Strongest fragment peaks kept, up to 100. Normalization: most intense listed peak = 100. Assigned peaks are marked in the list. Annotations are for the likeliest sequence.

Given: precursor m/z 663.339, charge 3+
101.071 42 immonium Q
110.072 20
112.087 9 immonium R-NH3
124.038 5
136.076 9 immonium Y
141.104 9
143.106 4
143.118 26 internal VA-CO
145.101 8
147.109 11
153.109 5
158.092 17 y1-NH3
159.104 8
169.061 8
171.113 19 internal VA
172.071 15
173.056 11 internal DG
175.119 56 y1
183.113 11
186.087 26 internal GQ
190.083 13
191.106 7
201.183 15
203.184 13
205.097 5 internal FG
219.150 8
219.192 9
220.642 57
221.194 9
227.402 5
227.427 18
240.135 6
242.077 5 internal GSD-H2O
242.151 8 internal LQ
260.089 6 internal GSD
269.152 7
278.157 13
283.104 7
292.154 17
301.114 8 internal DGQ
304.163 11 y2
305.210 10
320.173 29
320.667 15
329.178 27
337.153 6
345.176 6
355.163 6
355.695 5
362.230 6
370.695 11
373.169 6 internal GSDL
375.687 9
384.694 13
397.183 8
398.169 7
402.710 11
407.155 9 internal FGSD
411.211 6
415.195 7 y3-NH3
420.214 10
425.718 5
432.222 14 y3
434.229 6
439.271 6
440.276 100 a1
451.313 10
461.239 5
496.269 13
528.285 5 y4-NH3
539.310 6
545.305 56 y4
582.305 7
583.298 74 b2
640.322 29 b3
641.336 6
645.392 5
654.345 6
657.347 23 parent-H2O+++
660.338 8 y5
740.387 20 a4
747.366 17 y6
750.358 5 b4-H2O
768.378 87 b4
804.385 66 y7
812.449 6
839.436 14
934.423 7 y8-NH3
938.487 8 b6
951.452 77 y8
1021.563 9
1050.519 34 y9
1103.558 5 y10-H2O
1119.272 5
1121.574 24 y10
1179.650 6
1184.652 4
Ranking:
  [iTRAQ8plex]-YDGQVAVFGSDLQER	0.99
PTMs: an iTRAQ 8-plex tag on the N-terminus
Elemental formula: C80[13C]7H134N23[15N]O29
Theoretical neutral mass: 1986.9954 Da
Intensity explained: 61%
Source protein: Ubiquitin-like modifier-activating enzyme 1 (UBA1, A0A452FHX6)
Protein positions: 559-573
Protein's organism: Capra hircus
Precursor neutral mass: 1986.995 Da

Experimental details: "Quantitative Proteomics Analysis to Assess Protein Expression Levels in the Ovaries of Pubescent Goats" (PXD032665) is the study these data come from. Derived from Capra hircus. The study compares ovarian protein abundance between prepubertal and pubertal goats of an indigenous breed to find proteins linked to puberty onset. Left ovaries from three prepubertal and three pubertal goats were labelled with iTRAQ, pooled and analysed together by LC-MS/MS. Experimental condition: strain: Anhui white goat; material: ovary; itraq mix: prepubertal and pubertal ovaries. Digestion protease: trypsin. Measured on Q Exactive HF.